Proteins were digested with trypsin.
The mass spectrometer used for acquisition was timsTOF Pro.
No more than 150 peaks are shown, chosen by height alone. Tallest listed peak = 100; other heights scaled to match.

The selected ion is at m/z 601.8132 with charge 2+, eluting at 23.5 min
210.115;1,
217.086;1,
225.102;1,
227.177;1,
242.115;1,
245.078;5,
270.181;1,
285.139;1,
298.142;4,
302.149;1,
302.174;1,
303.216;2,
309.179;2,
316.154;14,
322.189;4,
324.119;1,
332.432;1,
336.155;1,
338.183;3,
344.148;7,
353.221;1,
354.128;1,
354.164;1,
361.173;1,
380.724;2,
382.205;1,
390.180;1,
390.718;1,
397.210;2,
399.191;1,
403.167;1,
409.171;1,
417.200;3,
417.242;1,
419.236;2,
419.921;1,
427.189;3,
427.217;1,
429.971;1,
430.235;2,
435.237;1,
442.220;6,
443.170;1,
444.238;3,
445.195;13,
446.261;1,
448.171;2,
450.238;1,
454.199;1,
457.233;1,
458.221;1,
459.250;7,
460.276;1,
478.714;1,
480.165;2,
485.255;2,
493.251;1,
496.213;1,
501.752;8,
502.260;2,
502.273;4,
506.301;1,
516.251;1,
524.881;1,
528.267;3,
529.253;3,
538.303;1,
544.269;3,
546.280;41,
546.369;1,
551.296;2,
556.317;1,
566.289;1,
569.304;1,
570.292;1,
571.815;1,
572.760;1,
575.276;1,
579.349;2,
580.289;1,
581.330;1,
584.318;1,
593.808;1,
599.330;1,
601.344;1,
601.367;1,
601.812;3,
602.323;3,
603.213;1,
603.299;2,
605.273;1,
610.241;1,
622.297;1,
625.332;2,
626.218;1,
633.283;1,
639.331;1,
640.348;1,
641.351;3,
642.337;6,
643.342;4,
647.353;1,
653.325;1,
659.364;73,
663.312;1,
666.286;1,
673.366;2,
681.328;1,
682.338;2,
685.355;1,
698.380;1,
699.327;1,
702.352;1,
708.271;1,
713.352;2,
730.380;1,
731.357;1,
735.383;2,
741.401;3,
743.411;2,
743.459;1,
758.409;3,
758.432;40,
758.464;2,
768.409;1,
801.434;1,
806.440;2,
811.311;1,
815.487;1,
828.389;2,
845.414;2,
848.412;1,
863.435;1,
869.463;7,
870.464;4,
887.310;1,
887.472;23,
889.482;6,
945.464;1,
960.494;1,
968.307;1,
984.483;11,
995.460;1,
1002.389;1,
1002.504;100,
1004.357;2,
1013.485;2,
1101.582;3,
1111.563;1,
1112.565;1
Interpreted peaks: 1002.504: y8 | 659.364: y5 | 546.280: y4 | 758.432: y6 | 887.472: y7 | 316.154: b3 | 445.195: b4 | 984.483: y8-H2O | 501.752: y8(2+) | 459.250: y3 | 344.148: int(VDE) | 869.463: y7-H2O | 642.337: y5-NH3 | 442.220: y3-NH3 | 245.078: int(DE) | 870.464: y7-H2O+i | 298.142: b3-H2O | 322.189: y2 | 643.342: y5-NH3+i | 427.189: b4-H2O | 417.200: a4 | 641.351: y5-H2O | 601.812: prec(2+) | 741.401: y6-NH3 | 528.267: y4-H2O | 529.253: y4-NH3 | 544.269: b5 | 1101.582: y9 | 444.238: y7(2+) | 338.183: int(LSH) | 485.255: int(LSHF) | 551.296: y9(2+) | 435.237: y7-H2O(2+) | 863.435: b8-H2O | 493.251: y8-NH3(2+) | 639.331: b6-H2O | 457.233: int(DEVL)
Possible peptides:
1) TVDEVLSHFR	99%
Mods: none | Error: +2.3 ppm | Intensity explained: 73% | Backbone bonds with an ion: 8 of 9 | Measured neutral mass: 1201.612 Da | Order not fixed by the main ion series: F9-R10